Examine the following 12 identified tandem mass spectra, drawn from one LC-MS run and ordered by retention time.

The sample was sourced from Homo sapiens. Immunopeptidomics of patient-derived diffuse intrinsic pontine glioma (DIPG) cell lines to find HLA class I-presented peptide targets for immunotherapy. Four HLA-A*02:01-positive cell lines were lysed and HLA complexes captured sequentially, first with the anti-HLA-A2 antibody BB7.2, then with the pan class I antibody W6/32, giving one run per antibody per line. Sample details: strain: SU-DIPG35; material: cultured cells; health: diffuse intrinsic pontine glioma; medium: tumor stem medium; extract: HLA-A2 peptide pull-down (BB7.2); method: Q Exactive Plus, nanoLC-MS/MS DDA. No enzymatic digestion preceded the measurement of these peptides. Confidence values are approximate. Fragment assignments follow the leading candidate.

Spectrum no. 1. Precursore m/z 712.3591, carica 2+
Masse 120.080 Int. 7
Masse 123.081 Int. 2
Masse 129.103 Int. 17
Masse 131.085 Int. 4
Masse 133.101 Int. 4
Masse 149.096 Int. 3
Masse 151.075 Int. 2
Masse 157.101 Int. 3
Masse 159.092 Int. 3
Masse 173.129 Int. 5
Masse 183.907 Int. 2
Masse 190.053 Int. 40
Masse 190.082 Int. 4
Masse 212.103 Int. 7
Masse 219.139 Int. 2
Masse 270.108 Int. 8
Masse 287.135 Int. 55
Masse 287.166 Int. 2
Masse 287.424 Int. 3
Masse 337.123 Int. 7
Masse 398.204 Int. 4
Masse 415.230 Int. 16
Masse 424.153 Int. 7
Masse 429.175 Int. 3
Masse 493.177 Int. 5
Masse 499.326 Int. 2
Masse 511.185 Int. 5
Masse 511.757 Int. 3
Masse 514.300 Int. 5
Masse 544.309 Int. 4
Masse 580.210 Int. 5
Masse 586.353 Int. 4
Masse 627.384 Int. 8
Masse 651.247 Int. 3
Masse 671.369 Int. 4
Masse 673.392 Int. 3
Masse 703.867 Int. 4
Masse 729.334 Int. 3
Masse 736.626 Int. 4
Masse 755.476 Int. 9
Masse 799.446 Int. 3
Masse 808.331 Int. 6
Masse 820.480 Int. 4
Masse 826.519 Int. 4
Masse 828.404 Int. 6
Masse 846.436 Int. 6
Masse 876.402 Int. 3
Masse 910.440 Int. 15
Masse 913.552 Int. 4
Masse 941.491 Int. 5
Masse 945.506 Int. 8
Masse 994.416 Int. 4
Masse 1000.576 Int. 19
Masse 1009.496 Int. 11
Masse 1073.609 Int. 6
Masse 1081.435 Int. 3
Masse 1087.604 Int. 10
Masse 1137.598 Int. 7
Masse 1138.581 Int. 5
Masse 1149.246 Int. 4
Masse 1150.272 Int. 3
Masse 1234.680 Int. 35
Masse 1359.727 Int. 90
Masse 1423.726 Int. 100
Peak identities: [(120.080, "imm. F"), (190.053, "b(1)"), (190.082, "y(2)"), (212.103, "internal PN"), (270.108, "y(3)-NH3"), (287.135, "y(3)"), (337.123, "b(2)"), (398.204, "y(4)-NH3"), (415.230, "y(4)"), (424.153, "b(3)"), (493.177, "b(4)-H2O"), (511.185, "b(4)"), (514.300, "y(5)"), (544.309, "y(11)++"), (580.210, "b(5)-H2O"), (627.384, "y(6)"), (651.247, "b(6)-H2O"), (755.476, "y(7)"), (826.519, "y(8)"), (846.436, "b(8)-CH4SO"), (910.440, "b(8)"), (913.552, "y(9)"), (945.506, "b(9)-CH4SO"), (1000.576, "y(10)"), (1009.496, "b(9)"), (1087.604, "y(11)"), (1137.598, "b(10)"), (1234.680, "y(12)"), (1423.726, "prec")]
Proposed sequence: [+42.0106]-M[+15.9949]FSSSAKIVKPNG
Estimated confidence: 99%
Order taken from the database: N12-G13

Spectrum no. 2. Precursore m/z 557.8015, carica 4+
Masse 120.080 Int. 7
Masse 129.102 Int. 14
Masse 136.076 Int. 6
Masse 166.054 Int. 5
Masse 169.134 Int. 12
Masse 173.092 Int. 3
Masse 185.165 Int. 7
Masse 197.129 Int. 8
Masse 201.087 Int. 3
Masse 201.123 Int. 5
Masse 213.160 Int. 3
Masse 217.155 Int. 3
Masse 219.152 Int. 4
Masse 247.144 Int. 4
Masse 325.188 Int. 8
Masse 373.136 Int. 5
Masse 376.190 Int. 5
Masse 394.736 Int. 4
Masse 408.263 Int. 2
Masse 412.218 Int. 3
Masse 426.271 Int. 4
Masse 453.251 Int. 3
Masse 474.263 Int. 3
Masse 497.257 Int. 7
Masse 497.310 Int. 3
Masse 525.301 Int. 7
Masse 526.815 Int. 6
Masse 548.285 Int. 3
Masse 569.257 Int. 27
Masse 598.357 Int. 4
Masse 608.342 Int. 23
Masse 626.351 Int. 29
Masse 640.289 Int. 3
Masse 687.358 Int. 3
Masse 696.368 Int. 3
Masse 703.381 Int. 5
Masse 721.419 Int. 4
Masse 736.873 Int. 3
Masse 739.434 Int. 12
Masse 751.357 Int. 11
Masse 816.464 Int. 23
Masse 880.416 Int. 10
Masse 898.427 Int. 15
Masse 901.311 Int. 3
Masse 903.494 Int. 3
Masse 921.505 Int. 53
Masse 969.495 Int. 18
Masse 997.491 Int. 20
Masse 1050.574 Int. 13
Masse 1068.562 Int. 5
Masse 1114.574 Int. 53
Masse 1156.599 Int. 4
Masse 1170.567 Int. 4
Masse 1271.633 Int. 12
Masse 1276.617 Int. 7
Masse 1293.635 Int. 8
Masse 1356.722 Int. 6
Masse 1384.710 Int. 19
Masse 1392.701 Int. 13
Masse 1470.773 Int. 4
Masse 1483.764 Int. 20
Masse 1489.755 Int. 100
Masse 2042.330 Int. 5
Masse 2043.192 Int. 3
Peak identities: [(136.076, "imm. Y"), (169.134, "internal PV-CO"), (173.092, "a(2)"), (197.129, "internal PV"), (201.087, "b(2)"), (201.123, "y(2)-H2O"), (325.188, "internal PVQ"), (373.136, "internal QED"), (426.271, "internal KPVT"), (497.257, "y(13)+++"), (497.310, "a(5)"), (525.301, "b(5)"), (569.257, "internal PVQED"), (598.357, "a(6)"), (608.342, "b(6)-H2O"), (626.351, "b(6)"), (703.381, "internal PKKAYD"), (721.419, "b(7)-H2O"), (736.873, "y(13)-NH3++"), (739.434, "b(7)"), (903.494, "y(8)-H2O"), (921.505, "y(8)"), (1276.617, "y(11)-NH3"), (1293.635, "y(11)"), (1392.701, "y(12)"), (1489.755, "y(13)")]
Proposed sequence: AEKPVTLPVQEDPKKAYDLS
Estimated confidence: 90%
Order taken from the database: A1-E2, K3-V5, Q10-D12, P13-S20

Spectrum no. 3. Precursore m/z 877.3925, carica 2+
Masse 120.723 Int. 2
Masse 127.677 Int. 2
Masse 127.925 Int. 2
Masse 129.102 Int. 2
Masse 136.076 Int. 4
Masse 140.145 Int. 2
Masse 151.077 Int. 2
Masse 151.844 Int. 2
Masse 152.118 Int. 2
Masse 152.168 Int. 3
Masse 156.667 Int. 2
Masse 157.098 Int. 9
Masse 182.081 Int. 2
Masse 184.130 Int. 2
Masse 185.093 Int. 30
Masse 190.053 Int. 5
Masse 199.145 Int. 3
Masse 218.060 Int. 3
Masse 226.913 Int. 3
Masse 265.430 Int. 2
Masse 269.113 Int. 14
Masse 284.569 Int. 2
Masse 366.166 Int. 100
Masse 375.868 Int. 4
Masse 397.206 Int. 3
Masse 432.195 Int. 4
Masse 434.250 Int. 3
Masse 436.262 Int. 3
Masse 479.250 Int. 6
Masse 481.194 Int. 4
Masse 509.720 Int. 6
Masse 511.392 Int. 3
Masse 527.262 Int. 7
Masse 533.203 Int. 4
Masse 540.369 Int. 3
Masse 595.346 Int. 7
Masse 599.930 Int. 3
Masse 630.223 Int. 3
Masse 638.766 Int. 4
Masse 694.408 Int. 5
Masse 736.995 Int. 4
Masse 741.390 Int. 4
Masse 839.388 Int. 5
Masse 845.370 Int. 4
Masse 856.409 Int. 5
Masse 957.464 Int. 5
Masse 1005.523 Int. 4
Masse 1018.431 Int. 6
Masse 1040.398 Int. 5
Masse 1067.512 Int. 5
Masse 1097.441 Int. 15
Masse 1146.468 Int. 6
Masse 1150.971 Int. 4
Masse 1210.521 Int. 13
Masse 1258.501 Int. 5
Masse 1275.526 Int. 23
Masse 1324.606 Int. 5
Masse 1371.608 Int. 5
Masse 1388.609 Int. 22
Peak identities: [(136.076, "imm. Y"), (157.098, "internal PS-CO"), (182.081, "y(1)"), (185.093, "internal PS"), (190.053, "b(1)"), (269.113, "y(2)"), (366.166, "y(3)"), (479.250, "y(4)"), (509.720, "b(8)++"), (533.203, "b(4)"), (630.223, "b(5)-H2O"), (1018.431, "b(8)"), (1258.501, "b(10)-NH3"), (1275.526, "b(10)"), (1324.606, "b(11)-CH4SO"), (1388.609, "b(11)")]
Proposed sequence: [+42.0106]-M[+15.9949]NQTDKNQQEIPSY
Estimated confidence: 99%
Order taken from the database: N2-T4, D5-Q8, Q9-E10

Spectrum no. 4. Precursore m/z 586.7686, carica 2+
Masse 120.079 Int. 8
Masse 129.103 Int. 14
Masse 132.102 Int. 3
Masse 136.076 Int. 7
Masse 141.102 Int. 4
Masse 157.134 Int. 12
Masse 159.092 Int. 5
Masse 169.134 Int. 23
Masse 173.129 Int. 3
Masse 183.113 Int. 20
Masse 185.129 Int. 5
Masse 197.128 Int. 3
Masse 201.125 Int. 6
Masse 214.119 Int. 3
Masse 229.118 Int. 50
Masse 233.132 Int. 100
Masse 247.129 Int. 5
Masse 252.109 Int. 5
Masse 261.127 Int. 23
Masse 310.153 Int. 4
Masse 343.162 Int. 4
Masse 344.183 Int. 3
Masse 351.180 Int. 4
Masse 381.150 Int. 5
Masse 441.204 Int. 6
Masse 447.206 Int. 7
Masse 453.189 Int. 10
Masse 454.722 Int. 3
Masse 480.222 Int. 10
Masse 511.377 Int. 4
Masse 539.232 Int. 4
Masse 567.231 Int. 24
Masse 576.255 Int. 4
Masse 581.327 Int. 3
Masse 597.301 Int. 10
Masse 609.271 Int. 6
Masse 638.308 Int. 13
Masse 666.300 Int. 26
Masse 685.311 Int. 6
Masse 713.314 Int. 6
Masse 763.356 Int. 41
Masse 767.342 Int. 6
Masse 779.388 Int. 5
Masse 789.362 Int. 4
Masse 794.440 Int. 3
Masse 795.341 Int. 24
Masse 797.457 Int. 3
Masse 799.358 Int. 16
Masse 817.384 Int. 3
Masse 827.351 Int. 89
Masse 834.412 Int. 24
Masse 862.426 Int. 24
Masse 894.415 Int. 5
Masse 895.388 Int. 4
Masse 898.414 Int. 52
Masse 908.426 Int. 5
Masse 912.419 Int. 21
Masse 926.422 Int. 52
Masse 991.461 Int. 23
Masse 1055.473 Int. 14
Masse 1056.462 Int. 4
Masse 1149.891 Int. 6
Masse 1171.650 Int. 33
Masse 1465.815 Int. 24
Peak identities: [(159.092, "imm. W"), (197.128, "b(2)-CH4SO"), (214.119, "internal NV"), (229.118, "y(2)-H2O"), (233.132, "a(2)"), (247.129, "y(2)"), (252.109, "internal HN"), (261.127, "b(2)"), (343.162, "internal NVE"), (351.180, "internal HNV"), (381.150, "internal EHN"), (447.206, "b(3)"), (453.189, "internal WEH"), (480.222, "internal EHNV"), (567.231, "internal WEHN"), (576.255, "b(4)"), (597.301, "y(5)"), (685.311, "a(5)"), (713.314, "b(5)"), (763.356, "b(6)-CH4SO"), (799.358, "a(6)"), (827.351, "b(6)"), (862.426, "b(7)-CH4SO"), (894.415, "y(7)-H2O"), (895.388, "y(7)-NH3"), (912.419, "y(7)"), (926.422, "b(7)"), (991.461, "b(8)-CH4SO"), (1055.473, "b(8)")]
Proposed sequence: M[+15.9949]IWEHNVEV
Estimated confidence: 99%
Order taken from the database: M1-I2

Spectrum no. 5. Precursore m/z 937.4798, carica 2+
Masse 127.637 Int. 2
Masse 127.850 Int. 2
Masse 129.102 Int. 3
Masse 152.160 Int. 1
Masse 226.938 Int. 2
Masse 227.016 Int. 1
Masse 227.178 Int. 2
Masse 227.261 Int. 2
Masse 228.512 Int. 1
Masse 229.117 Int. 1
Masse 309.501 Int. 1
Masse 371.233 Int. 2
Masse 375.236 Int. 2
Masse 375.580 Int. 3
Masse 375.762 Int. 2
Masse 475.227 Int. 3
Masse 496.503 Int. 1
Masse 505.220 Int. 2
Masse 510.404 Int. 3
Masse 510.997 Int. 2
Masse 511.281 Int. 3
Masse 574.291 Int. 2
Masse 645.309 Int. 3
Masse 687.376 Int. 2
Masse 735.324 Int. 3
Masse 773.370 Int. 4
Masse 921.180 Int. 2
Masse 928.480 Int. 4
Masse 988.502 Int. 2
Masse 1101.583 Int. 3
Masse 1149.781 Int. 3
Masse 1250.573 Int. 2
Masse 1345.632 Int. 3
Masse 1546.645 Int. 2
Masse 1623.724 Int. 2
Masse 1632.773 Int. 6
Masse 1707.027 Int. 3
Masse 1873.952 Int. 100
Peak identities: [(371.233, "b(3)"), (475.227, "y(4)"), (511.281, "b(5)-H2O"), (574.291, "y(5)"), (687.376, "y(6)"), (773.370, "b(7)"), (928.480, "prec-H2O++"), (988.502, "y(9)"), (1101.583, "y(10)"), (1632.773, "y(15)"), (1873.952, "prec")]
Proposed sequence: KLEGTEDLSDVLVRQGD
Estimated confidence: 90%
Order taken from the database: K1-L2, G4-D7, S9-V11, R14-D17

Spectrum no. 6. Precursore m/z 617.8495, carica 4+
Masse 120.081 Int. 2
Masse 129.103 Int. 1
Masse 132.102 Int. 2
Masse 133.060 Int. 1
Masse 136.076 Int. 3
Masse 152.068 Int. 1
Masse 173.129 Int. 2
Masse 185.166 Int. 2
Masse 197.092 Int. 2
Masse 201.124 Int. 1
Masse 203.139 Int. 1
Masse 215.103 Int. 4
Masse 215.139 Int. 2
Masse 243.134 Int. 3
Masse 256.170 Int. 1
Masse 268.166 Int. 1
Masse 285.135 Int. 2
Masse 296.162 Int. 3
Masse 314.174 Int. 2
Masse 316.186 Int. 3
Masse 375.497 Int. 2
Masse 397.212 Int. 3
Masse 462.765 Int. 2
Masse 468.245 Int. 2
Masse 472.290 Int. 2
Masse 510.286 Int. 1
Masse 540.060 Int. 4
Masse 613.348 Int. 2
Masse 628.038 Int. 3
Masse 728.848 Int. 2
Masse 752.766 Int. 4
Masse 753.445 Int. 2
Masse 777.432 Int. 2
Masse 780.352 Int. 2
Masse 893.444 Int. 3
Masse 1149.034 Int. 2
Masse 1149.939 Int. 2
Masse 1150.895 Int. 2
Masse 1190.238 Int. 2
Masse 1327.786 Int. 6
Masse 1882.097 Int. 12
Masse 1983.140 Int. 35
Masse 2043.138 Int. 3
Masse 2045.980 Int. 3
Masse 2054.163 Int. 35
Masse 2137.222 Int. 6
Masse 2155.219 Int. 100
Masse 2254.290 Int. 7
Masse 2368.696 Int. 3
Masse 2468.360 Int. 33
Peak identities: [(173.129, "internal TV-CO"), (197.092, "b(2)-H2O"), (201.124, "internal TV"), (215.103, "b(2)"), (215.139, "internal EI-CO"), (243.134, "internal EI"), (296.162, "b(3)-H2O"), (314.174, "b(3)"), (397.212, "b(4)-H2O"), (468.245, "b(5)-H2O"), (472.290, "y(8)++"), (613.348, "prec-H2O++++"), (628.038, "y(16)+++"), (777.432, "y(13)++"), (1327.786, "y(11)"), (1882.097, "y(16)"), (1983.140, "y(17)"), (2054.163, "y(18)"), (2137.222, "y(19)-H2O"), (2155.219, "y(19)"), (2254.290, "y(20)")]
Proposed sequence: [+42.0106]-ATVTATTKVPEIRDVTRIERIG
Estimated confidence: 90%
Order taken from the database: A1-T2, T7-V9, P10-E11, I12-D14, V15-G22

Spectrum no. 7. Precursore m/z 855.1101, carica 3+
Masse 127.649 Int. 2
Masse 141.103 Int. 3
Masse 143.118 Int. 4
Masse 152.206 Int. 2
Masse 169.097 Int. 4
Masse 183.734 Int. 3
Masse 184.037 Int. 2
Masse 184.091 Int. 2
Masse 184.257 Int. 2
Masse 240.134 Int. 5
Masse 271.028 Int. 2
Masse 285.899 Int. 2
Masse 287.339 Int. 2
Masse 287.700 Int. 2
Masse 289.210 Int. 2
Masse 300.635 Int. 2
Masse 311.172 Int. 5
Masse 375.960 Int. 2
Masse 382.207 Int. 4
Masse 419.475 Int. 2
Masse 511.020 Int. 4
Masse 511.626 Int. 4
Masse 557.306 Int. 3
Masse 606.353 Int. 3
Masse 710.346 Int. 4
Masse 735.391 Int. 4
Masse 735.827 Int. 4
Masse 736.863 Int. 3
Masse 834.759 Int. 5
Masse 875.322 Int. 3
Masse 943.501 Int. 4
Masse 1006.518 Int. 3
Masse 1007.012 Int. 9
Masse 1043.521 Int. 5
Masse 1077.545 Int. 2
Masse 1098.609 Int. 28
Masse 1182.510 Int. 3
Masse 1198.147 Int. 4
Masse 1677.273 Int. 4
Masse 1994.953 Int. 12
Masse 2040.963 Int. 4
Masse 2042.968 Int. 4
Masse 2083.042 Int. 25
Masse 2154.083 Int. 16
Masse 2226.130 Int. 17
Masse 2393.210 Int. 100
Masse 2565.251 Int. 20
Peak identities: [(141.103, "internal PA-CO"), (143.118, "a(2)"), (169.097, "internal PA"), (240.134, "internal PAA"), (311.172, "internal PAAA"), (382.207, "internal PAAAA"), (606.353, "y(10)++"), (1006.518, "y(17)++"), (1077.545, "y(19)++"), (1098.609, "y(9)"), (2083.042, "y(18)"), (2154.083, "y(19)"), (2393.210, "y(22)")]
Proposed sequence: AVPAAAAQEAVEEDIPIAKERTHF
Estimated confidence: 90%
Order taken from the database: A1-V2, P3-A5, Q8-D14, P16-F24

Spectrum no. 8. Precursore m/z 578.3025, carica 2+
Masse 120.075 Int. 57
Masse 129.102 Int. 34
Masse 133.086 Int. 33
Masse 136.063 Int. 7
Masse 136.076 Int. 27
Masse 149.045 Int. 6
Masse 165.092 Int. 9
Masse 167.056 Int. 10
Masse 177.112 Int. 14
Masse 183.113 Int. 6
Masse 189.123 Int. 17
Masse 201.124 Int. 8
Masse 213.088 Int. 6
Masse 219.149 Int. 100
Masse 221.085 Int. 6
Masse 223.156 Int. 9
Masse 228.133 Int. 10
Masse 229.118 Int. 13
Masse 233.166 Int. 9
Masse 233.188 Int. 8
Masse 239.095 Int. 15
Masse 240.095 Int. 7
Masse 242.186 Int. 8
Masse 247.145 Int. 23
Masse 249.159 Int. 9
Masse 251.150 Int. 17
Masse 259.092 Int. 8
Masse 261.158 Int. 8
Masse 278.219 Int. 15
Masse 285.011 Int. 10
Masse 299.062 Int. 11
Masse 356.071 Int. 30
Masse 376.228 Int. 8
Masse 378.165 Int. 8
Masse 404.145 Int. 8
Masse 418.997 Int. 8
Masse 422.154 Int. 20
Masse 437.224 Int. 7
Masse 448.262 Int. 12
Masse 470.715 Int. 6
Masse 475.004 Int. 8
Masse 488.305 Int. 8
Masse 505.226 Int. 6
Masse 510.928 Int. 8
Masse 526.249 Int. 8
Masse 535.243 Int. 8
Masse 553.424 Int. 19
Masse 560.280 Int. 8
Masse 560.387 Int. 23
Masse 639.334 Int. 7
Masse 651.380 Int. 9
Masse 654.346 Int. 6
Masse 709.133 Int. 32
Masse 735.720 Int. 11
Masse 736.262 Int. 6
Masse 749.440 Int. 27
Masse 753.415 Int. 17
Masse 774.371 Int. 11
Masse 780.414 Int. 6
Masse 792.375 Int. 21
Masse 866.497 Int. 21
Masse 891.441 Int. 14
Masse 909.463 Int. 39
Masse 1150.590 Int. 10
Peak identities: [(136.076, "imm. Y"), (219.149, "a(2)"), (229.118, "y(2)-H2O"), (247.145, "b(2)"), (404.145, "internal EEY-H2O"), (422.154, "internal EEY"), (488.305, "y(4)"), (505.226, "b(4)"), (651.380, "y(5)"), (780.414, "y(6)"), (891.441, "y(7)-H2O"), (909.463, "b(7)")]
Proposed sequence: FVEEYLKEV
Estimated confidence: 99%
Order taken from the database: F1-V2, L6-K7, E8-V9

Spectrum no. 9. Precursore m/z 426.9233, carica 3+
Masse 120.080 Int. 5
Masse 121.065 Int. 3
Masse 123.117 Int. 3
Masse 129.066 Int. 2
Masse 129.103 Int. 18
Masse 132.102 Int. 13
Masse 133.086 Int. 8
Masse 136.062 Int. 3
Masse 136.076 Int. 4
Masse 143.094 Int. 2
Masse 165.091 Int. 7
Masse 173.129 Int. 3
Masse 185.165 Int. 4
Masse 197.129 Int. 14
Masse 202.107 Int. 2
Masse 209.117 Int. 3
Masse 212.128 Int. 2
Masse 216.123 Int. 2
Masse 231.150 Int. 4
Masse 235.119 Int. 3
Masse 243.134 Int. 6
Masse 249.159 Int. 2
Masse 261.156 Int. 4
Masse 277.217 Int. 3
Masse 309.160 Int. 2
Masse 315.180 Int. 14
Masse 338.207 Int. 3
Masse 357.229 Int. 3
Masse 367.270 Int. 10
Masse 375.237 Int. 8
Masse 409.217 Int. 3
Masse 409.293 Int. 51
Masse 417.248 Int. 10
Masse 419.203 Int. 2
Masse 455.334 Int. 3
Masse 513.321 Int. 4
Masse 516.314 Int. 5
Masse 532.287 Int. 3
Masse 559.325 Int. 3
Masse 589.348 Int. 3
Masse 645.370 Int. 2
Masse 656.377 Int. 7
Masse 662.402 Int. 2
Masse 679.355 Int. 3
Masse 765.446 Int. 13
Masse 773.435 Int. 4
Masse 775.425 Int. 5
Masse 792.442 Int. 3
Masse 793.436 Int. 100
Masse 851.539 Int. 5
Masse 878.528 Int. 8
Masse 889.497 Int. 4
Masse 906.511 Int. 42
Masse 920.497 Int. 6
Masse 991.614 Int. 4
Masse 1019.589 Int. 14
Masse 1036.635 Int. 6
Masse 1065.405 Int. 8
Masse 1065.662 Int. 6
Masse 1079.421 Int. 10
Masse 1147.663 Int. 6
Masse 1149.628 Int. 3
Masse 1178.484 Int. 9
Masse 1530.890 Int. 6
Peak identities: [(120.080, "imm. F"), (132.102, "y(1)"), (235.119, "internal PH"), (243.134, "y(2)-NH3"), (357.229, "b(3)-H2O"), (375.237, "b(3)"), (419.203, "internal PSPH"), (532.287, "internal PSPHI"), (559.325, "b(5)"), (589.348, "internal PHILQ"), (645.370, "internal PSPHIL"), (656.377, "b(6)"), (765.446, "a(7)"), (775.425, "b(7)-H2O"), (793.436, "b(7)"), (878.528, "a(8)"), (889.497, "b(8)-NH3"), (906.511, "b(8)"), (1147.663, "b(10)")]
Proposed sequence: KVFPSPHILQI
Estimated confidence: 99%
Order taken from the database: K1-F3, P4-S5, L9-Q10

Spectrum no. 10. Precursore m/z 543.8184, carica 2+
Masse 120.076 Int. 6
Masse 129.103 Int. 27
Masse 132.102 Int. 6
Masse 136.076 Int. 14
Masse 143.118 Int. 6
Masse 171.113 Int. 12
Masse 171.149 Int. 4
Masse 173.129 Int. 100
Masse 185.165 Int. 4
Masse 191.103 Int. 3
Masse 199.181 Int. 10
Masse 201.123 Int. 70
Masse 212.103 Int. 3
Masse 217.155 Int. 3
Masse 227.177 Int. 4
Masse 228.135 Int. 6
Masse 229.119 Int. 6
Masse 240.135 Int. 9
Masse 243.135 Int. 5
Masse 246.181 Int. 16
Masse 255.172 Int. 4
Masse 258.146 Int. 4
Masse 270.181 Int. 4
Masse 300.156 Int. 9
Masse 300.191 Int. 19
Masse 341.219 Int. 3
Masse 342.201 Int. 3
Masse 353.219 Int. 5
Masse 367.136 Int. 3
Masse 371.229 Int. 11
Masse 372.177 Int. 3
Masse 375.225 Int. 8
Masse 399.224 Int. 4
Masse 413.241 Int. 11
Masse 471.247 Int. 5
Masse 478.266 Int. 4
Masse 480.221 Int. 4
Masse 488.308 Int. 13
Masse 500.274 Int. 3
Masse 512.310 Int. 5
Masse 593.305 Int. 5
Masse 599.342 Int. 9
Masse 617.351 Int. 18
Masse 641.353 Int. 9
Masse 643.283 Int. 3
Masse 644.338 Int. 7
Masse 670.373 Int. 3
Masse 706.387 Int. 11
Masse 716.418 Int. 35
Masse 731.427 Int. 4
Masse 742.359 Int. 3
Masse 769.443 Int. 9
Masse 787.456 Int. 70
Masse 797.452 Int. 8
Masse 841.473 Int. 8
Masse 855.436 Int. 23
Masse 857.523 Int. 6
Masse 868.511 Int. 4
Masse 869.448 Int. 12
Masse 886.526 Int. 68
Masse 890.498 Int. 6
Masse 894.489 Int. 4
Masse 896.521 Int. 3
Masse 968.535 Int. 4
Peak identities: [(143.118, "internal VA-CO"), (171.113, "internal VA"), (173.129, "a(2)"), (201.123, "b(2)"), (229.119, "internal VE"), (240.135, "internal EK-H2O"), (243.135, "internal EL"), (246.181, "y(2)"), (258.146, "internal EK"), (270.181, "internal VAV"), (300.156, "internal AVE"), (300.191, "b(3)"), (342.201, "internal VEL"), (353.219, "b(4)-H2O"), (371.229, "b(4)"), (372.177, "internal ELE"), (375.225, "y(3)"), (399.224, "internal VAVE"), (413.241, "internal AVEL"), (471.247, "internal VELE"), (488.308, "y(4)"), (500.274, "internal ELEK"), (599.342, "b(6)"), (617.351, "y(5)"), (716.418, "y(6)"), (769.443, "y(7)-H2O"), (787.456, "y(7)"), (841.473, "b(8)"), (868.511, "y(8)-H2O"), (886.526, "y(8)")]
Proposed sequence: SLVAVELEKV
Estimated confidence: 99%
Order taken from the database: S1-L2, K9-V10

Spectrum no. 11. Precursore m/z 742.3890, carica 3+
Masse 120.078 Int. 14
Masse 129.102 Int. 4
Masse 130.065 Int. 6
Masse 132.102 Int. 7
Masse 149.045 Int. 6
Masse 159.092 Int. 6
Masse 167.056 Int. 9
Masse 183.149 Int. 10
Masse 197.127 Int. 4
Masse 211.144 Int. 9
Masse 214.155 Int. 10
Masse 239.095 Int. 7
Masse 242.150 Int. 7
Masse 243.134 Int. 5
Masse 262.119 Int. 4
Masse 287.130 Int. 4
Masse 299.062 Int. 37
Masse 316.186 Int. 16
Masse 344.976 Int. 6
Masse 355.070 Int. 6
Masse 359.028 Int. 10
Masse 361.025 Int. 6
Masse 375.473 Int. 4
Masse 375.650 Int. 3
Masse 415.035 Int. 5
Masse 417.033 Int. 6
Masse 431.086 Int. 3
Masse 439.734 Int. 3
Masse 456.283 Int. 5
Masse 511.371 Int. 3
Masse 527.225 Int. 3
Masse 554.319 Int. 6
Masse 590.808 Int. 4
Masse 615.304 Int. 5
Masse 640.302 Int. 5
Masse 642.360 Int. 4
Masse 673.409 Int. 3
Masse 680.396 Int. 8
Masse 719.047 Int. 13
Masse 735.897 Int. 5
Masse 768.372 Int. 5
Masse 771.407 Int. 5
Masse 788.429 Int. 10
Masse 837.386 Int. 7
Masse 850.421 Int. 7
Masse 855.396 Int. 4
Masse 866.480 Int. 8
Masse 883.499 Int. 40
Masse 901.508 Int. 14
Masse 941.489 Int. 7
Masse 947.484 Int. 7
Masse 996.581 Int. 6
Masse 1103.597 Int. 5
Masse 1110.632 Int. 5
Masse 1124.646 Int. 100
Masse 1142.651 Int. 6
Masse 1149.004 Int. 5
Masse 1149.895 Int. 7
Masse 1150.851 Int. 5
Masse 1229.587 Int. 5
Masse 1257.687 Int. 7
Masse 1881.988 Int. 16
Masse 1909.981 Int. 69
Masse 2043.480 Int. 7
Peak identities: [(120.078, "imm. F"), (316.186, "y(3)"), (527.225, "b(5)"), (615.304, "b(11)++"), (640.302, "b(6)"), (768.372, "b(7)"), (837.386, "b(8)-H2O"), (850.421, "b(16)++"), (855.396, "b(8)"), (866.480, "y(9)-NH3"), (883.499, "y(9)"), (996.581, "y(10)"), (1110.632, "y(11)"), (1229.587, "b(11)"), (1257.687, "y(12)"), (1881.988, "a(18)"), (1909.981, "b(18)")]
Proposed sequence: TSSHNLQSIFNIGSRGPLPLS
Estimated confidence: 99%
Order taken from the database: T1-N5, G13-G16, P17-L18, P19-S21

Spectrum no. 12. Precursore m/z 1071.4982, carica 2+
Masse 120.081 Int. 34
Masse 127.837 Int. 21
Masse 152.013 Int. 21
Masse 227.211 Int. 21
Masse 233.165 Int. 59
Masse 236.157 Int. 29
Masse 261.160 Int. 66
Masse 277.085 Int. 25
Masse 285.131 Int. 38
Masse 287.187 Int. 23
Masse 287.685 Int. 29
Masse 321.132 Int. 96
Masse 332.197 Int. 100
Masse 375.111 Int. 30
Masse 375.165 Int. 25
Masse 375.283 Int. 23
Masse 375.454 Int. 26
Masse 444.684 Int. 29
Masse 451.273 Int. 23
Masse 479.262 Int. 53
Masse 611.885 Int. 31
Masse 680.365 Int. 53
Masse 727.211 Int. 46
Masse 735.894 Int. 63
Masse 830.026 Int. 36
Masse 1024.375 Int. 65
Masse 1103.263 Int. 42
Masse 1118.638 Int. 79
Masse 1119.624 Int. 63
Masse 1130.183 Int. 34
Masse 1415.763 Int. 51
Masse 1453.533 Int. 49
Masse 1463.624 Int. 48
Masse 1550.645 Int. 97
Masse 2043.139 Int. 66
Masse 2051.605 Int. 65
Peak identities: [(120.081, "imm. F"), (233.165, "a(2)"), (261.160, "b(2)"), (332.197, "b(3)"), (451.273, "a(4)"), (479.262, "b(4)"), (727.211, "y(6)"), (1024.375, "y(9)"), (1118.638, "b(10)"), (1463.624, "y(13)"), (1550.645, "y(14)")]
Proposed sequence: FIAFLSPKVDPSLM[+15.9949]EDSDD
Estimated confidence: 90%
Order taken from the database: F1-I2, P7-D10, P11-L13, M14-D19